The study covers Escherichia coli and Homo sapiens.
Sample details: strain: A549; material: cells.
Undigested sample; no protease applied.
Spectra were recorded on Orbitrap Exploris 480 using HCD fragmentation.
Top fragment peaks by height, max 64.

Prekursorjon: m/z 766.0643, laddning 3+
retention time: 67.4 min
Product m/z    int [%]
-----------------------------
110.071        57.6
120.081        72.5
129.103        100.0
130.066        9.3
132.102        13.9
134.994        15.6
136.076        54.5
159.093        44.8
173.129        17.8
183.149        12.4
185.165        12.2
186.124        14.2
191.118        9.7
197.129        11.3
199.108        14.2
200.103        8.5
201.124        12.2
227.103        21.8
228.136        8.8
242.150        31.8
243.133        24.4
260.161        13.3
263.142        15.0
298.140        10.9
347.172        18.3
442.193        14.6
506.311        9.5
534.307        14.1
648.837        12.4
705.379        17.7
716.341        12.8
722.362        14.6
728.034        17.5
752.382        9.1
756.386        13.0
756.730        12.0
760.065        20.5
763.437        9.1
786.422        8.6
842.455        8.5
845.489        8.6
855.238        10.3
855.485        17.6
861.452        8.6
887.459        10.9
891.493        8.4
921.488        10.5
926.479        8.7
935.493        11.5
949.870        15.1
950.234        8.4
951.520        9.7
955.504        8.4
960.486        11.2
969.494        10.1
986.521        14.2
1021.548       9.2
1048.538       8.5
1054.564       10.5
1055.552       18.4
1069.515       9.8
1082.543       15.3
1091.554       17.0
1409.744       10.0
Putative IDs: {"PSLHVFGDTDKVIPSQESVQL": "probable, 90%"}
Modified residues: none | Chemical formula: C102H162N26O34 | Theoretical neutral mass: 2295.1747 Da | Precursor mass error: -1.6 ppm | Cleavages seen: 8 of 20 | Source protein: Esterase OVCA2 (OVCA2, Q8WZ82) | Position in protein: 170-190 | Species: Homo sapiens | Precursor neutral mass: 2295.171 Da
Annotated peaks:
- H immonium, 110.071
- F immonium, 120.081
- y_1, 132.102
- y_2-H2O, 242.150
- y_2-NH3, 243.133
- y_2, 260.161
- PSQE internal, 442.193
- a_5, 506.311
- b_5, 534.307
- b_12++, 648.837
- b_13++, 705.379
- prec-H2O+++, 760.065
- b_16++, 861.452
- y_8, 887.459
- b_18-H2O++, 960.486
- b_18++, 969.494
- b_10, 1069.515
- y_20-NH3++, 1091.554
- b_13, 1409.744